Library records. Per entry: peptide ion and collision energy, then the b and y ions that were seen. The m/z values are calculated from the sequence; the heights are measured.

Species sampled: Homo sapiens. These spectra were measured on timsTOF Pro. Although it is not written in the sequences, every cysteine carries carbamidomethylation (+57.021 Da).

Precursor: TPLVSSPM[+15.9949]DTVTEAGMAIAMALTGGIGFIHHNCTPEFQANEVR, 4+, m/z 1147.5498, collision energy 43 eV
```
312.192 60 [b3]
411.260 43 [b4]
432.222 66 [y7^2]
585.324 69 [b6]
682.377 66 [b7]
999.966 97 [y16^2]
1028.476 100 [y17^2]
1113.529 29 [y19^2]
1142.040 91 [y20^2]
1144.555 82 [b11]
1192.564 56 [y21^2]
1249.106 7 [y22^2]
1350.145 50 [y24^2]
1350.611 76 [y11]
```

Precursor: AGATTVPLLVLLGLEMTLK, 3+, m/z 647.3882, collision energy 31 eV
```
311.167 100 [y5^2]
361.245 38 [y3]
711.404 65 [b8]
734.412 76 [y6]
791.433 52 [y7]
824.488 44 [b9]
904.517 31 [y8]
1017.601 39 [y9]
1036.640 46 [b11]
```

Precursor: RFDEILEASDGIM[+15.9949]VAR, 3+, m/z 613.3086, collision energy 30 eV
```
246.156 73 [y2]
331.169 11 [b5^2]
345.224 23 [y3]
387.711 80 [b6^2]
419.204 29 [b3]
432.716 46 [y8^2]
452.232 98 [b7^2]
468.234 61 [y9^2]
492.260 31 [y4]
531.267 28 [b9^2]
548.246 92 [b4]
588.780 20 [b10^2]
605.344 22 [y5]
661.330 40 [b5]
662.365 59 [y6]
710.361 46 [y13^2]
774.414 100 [b6]
777.392 95 [y7]
864.424 24 [y8]
903.457 94 [b7]
935.461 59 [y9]
974.494 31 [b8]
1061.526 29 [b9]
1064.504 52 [y10]
1176.553 29 [b10]
1177.588 26 [y11]
1233.575 35 [b11]
```

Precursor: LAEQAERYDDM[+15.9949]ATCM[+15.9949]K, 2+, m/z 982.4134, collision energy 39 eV
```
294.148 100 [y2]
454.179 66 [y3]
555.227 25 [y4]
773.299 38 [y6]
888.326 34 [y7]
```

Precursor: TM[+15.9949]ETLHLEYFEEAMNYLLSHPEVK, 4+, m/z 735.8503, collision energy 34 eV
```
246.181 68 [y2]
249.090 43 [b2]
365.165 87 [b6^2]
421.707 79 [b7^2]
472.277 57 [y4]
479.181 31 [b4]
543.303 69 [y9^2]
567.760 39 [b9^2]
600.325 75 [y10^2]
609.336 61 [y5]
641.295 43 [b10^2]
665.845 45 [y11^2]
696.367 100 [y6]
701.363 48 [y12^2]
705.816 47 [b11^2]
729.324 41 [b6]
765.885 52 [y13^2]
770.337 100 [b12^2]
805.856 67 [b13^2]
809.452 63 [y7]
830.406 63 [y14^2]
842.408 23 [b7]
871.376 57 [b14^2]
903.940 68 [y15^2]
922.536 20 [y8]
928.398 65 [b15^2]
971.450 36 [b8]
985.472 39 [y16^2]
1009.929 79 [b16^2]
1085.599 51 [y9]
1134.514 37 [b9]
1199.642 41 [y10]
1281.582 71 [b10]
```

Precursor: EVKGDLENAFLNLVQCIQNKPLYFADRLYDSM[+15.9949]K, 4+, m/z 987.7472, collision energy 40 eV
```
357.213 76 [b3]
381.180 35 [y3]
478.738 100 [b9^2]
529.262 96 [b5]
608.814 69 [b11^2]
642.346 41 [b6]
665.836 98 [b12^2]
722.378 56 [b13^2]
771.388 58 [b7]
938.967 44 [y15^2]
972.498 66 [b17^2]
1103.537 95 [b10]
1203.583 50 [y19^2]
1253.117 69 [y20^2]
```

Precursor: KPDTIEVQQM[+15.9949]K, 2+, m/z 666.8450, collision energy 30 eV
```
226.155 73 [b2]
294.148 50 [y2]
341.182 69 [b3]
422.207 68 [y3]
442.230 56 [b4]
550.265 66 [y4]
555.314 63 [b5]
649.334 68 [y5]
684.356 83 [b6]
778.376 55 [y6]
783.425 33 [b7]
891.460 41 [y7]
911.483 38 [b8]
992.508 34 [y8]
1039.542 100 [b9]
1107.535 17 [y9]
1204.588 39 [y10]
```

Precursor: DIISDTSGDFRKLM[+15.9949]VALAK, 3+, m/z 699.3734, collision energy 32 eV
```
229.118 21 [b2]
331.234 23 [y3]
342.202 54 [b3]
402.271 18 [y4]
429.234 15 [b4]
523.331 14 [y9^2]
544.261 14 [b5]
596.865 22 [y10^2]
645.309 15 [b6]
648.375 15 [y6]
668.331 15 [b12^2]
682.890 28 [y12^2]
726.406 16 [y13^2]
761.459 2 [y7]
776.929 36 [y14^2]
834.443 21 [y15^2]
877.959 100 [y16^2]
889.554 2 [y8]
934.501 37 [y17^2]
```